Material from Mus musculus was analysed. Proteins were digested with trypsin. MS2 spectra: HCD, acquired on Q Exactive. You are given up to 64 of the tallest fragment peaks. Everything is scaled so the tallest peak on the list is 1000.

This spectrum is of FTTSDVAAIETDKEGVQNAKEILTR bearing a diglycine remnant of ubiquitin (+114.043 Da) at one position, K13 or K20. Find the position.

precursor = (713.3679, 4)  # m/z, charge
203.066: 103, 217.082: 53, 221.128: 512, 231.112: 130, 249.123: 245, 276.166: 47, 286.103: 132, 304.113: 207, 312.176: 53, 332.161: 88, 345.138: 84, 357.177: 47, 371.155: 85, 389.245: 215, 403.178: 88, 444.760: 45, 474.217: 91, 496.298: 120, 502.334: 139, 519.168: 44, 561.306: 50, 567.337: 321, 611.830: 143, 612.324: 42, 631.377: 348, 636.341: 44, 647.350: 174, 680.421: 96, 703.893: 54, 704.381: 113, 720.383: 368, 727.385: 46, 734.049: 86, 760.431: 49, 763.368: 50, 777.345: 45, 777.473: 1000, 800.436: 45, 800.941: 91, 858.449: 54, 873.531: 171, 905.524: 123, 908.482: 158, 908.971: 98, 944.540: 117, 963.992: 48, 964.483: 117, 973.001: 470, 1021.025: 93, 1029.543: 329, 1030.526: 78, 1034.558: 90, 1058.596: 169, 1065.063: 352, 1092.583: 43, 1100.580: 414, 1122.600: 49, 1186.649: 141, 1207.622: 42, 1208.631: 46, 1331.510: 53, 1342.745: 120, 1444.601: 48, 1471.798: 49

A modification at K20 accounts for y8 at 1058.596, y9 at 1186.649 and y11 at 1342.745, whereas one at K13 does not. K20 is the site: FTTSDVAAIETDKEGVQNAK[GG]EILTR.

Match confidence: 99%
Matched peaks:
y2: 276.166
y3: 389.245
y4: 502.334
y5: 631.377
y7: 944.540
y8: 1058.596
y9: 1186.649
y11: 1342.745
y12: 1471.798
y13(2+): 800.436
y15(2+): 908.482
y16(2+): 973.001
y17(2+): 1029.543
y18(2+): 1065.063
y19(2+): 1100.580
y19(3+): 734.049
y21(2+): 1207.622
b2: 249.123
y12-H2O(2+): 727.385
y16-H2O(2+): 963.992
y16-NH3(2+): 964.483
y17-NH3(2+): 1021.025
b2-H2O: 231.112
b3-H2O: 332.161
a2: 221.128
int(SD): 203.066
int(TD): 217.082
int(TSD-H2O): 286.103
int(TSD): 304.113
int(DVAA): 357.177
int(ETDK): 474.217